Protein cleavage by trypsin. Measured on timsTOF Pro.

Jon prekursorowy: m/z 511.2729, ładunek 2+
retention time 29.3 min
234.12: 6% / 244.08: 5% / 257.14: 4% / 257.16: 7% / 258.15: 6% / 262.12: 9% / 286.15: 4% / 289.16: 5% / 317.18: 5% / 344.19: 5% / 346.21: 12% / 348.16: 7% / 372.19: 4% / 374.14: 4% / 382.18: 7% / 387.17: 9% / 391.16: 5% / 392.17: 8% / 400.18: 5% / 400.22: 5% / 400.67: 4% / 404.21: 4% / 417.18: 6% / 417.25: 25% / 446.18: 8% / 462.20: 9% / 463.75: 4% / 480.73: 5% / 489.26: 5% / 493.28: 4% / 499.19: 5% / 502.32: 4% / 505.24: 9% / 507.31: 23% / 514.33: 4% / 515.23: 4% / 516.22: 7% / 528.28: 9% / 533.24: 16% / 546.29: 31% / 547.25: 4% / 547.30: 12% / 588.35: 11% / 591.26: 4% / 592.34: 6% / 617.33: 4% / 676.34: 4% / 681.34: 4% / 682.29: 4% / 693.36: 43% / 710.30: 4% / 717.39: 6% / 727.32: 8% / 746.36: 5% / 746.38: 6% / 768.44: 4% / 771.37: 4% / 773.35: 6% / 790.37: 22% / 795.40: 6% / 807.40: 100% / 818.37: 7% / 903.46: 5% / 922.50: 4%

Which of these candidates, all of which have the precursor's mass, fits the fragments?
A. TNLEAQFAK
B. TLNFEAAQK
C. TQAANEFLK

TLNFEAAQK, labeled B.

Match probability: 99%
Interpreted peaks:
- y2-H2O, 257.16
- y2-NH3, 258.15
- y3, 346.21
- internal FEA, 348.16
- internal NFE, 391.16
- internal EAAQ, 400.18
- y4-NH3, 400.22
- y7^2+, 404.21
- y4, 417.25
- y5-H2O, 528.28
- y5, 546.29
- b6, 676.34
- y6, 693.36
- y7-NH3, 790.37
- y7, 807.40
- y8-NH3, 903.46